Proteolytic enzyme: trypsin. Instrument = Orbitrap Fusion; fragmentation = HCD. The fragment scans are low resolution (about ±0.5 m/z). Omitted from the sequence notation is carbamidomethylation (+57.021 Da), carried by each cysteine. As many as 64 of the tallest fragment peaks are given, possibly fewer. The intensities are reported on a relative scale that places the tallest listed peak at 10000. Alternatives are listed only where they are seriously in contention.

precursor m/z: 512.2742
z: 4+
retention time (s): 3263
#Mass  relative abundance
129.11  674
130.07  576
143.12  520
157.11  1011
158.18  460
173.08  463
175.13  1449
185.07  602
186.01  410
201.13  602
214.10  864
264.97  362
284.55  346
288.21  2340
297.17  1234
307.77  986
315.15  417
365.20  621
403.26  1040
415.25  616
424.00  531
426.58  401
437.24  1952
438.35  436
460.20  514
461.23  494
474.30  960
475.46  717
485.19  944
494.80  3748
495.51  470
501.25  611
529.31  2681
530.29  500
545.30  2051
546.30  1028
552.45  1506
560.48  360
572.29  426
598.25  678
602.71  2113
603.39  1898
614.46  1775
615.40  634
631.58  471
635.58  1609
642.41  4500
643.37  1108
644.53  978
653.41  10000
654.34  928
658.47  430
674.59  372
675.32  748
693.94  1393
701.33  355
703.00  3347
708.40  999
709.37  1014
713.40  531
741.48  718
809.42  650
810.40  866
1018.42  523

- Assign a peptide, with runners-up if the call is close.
  1) LRTGTIVTTDDRNWELR (confidence 0.99)

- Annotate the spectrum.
  175.13 y1 +R, 288.21 y2 +L, 603.39 y4 +WE, 437.24 y6²⁺ +RN, 494.80 y7²⁺ +D, 552.45 y8²⁺ +D, 602.71 y9²⁺ +T, 653.41 y10²⁺ +T, 703.00 y11²⁺ +V, 810.40 y13²⁺ +TI, 529.31 b5, 642.41 b6 +I, 741.48 b7 +V, 157.11 y1-H2O, 693.94 y11-H2O²⁺, 530.29 b5 13C, 643.37 b6 13C

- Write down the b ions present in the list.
  b5, b6 and b7.

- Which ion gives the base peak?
  The identity of the m/z 653.41 peak is y10²⁺: the last 10 residues (TTDDRNWELR), charge 2+.

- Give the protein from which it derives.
  AMP nucleosidase (amn, A0A147HY42, Sphingomonas sanguinis), residues 364 to 380 (not unique: other genes encoding it, 1).

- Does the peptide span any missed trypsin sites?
  Uncut after R2 and R12; total 2.